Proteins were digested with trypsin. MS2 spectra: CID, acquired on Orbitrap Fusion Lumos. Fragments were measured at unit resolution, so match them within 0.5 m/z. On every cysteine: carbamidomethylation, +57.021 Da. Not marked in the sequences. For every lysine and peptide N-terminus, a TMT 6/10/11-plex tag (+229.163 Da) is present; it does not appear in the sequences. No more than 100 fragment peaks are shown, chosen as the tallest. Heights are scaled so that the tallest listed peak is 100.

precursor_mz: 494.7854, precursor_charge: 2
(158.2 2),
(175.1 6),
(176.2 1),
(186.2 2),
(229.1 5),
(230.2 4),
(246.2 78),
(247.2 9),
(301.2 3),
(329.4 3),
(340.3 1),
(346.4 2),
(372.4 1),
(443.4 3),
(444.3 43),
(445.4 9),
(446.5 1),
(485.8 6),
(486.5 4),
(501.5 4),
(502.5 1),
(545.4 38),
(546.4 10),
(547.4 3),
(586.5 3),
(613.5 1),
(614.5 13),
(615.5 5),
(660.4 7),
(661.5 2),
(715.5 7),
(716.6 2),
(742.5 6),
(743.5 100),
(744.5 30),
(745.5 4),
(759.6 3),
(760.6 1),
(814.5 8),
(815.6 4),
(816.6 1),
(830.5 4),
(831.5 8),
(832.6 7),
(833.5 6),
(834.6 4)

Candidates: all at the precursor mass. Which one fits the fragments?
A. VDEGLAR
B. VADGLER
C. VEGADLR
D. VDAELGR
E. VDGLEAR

Selected: E, VDGLEAR. Compare the matched b and y ions: 8 for A, 4 for B, 5 for C, 6 for D and 10 for E.

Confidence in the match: confident
Marked peaks:
175.1	y1
246.2	y2
545.4	y5
660.4	y6
329.4	b1
444.3	b2
501.5	b3
614.5	b4
743.5	b5
814.5	b6
229.1	y2-NH3
301.2	a1
586.5	a4
715.5	a5
445.4	b2 isotope
502.5	b3 isotope
546.4	y5 isotope
615.5	b4 isotope
661.5	y6 isotope
744.5	b5 isotope
815.6	b6 isotope